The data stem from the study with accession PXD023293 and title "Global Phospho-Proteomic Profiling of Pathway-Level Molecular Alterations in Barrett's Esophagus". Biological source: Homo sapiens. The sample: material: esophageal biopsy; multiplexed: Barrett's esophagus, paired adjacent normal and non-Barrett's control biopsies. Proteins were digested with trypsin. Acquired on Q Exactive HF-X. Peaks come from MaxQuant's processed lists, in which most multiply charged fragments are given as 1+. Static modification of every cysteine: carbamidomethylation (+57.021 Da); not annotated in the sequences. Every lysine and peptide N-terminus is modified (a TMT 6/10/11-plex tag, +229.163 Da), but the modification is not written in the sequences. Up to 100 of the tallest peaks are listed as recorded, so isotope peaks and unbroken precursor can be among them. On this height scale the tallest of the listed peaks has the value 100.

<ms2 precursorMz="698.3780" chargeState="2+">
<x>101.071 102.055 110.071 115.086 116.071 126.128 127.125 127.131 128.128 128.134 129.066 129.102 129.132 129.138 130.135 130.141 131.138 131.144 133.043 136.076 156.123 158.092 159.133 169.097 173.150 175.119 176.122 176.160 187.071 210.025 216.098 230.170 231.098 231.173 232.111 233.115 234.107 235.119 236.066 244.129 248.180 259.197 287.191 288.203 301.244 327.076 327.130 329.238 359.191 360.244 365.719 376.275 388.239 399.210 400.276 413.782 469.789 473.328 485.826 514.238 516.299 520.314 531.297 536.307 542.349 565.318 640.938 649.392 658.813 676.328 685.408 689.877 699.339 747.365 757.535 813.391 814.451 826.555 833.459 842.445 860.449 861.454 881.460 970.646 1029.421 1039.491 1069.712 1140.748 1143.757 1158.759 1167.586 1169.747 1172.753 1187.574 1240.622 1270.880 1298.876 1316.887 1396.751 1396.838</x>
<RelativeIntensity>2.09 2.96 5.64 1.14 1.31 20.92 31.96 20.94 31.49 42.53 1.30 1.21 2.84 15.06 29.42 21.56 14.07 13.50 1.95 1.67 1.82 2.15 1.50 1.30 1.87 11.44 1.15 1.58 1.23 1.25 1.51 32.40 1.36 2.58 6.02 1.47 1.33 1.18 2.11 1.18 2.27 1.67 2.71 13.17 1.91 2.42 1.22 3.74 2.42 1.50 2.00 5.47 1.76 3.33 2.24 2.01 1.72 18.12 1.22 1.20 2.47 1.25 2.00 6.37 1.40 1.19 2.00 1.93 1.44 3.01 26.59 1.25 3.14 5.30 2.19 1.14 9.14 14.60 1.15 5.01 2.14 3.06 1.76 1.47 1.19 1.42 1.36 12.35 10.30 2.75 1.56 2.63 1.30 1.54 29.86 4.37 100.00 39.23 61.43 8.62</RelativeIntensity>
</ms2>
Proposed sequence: GTQCAICK
Posterior probability: 90%
Not ruled out: none close
PTMs: only the fixed ones | Chemical formula: C52[13C]8H104N14[15N]2O17S2 | Monoisotopic mass: 1394.7416 Da | Error: -0.1 ppm | Observed mass: 1394.741 Da
Explained peaks: reporter ion (128.134) | intact tag (230.170) | reporter ion (127.125) | reporter ion (128.128) | reporter ion (130.135) | reporter ion (130.141) | reporter ion (127.131) | reporter ion (126.128) | reporter ion (129.138) | reporter ion (131.138) | reporter ion (131.144) | y2 (536.307) | y1 (376.275) | b5 (747.365) | b6-H2O (842.445) | b4 (676.328) | reporter ion (129.132) | b1 (287.191) | intact tag 13C (231.173) | b3 (516.299) | b6 (860.449) | imm(Q) (101.071) | imm(C(cam)) (133.043) | y3 (649.392) | b2 (388.239) | a1 (259.197) | a2 (360.244)